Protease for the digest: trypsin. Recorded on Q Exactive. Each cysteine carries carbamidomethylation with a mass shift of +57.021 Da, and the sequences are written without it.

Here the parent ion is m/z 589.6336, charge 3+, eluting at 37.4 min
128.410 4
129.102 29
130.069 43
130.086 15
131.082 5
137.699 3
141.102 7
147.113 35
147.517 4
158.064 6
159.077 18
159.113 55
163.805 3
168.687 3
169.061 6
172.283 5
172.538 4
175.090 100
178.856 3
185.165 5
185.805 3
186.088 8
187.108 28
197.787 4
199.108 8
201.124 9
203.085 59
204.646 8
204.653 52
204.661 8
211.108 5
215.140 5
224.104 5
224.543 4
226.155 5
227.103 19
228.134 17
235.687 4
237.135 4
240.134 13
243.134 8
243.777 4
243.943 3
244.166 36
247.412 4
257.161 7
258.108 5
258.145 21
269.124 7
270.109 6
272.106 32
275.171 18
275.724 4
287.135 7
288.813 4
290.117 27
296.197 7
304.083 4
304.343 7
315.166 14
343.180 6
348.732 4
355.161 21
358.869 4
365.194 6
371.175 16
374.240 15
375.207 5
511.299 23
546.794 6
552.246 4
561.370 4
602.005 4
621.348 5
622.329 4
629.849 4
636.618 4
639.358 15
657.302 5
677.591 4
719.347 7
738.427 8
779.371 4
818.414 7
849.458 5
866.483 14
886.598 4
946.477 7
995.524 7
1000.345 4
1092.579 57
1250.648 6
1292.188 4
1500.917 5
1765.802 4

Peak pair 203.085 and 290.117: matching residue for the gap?
A residue mass of 87.032, that of serine (S), matches the observed gap of 87.032.

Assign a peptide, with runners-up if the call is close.
1. MASVQGTPEQVQHVQK	almost certain

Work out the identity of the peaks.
[(129.102, "y(1)-H2O"), (130.086, "y(1)-NH3"), (131.082, "internal-AS-CO"), (147.113, "y(1)"), (159.077, "internal-AS"), (159.113, "internal-SV-CO"), (175.090, "a(2)"), (186.088, "internal-QG"), (187.108, "internal-SV"), (199.108, "internal-TP"), (203.085, "b(2)"), (227.103, "internal-PE"), (228.134, "internal-VQ"), (237.135, "internal-HV"), (257.161, "y(2)-H2O"), (258.108, "internal-EQ"), (258.145, "y(2)-NH3"), (269.124, "internal-QGT-H2O"), (272.106, "b(3)-H2O"), (275.171, "y(2)"), (287.135, "internal-QGT"), (290.117, "b(3)"), (315.166, "internal-SVQ"), (355.161, "internal-PEQ"), (365.194, "internal-VQH"), (371.175, "b(4)-H2O"), (374.240, "y(3)"), (511.299, "y(4)"), (546.794, "y(9)++"), (622.329, "y(5)-NH3"), (639.358, "y(5)"), (657.302, "b(7)-H2O"), (719.347, "internal-PEQVQH"), (738.427, "y(6)"), (849.458, "y(7)-NH3"), (866.483, "y(7)"), (995.524, "y(8)"), (1092.579, "y(9)"), (1250.648, "y(11)")]

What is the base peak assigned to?
m/z 175.090 is assigned as a(2), that is, the first 2 residues (MA), charge 1+, minus CO.

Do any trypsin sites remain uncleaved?
It has none.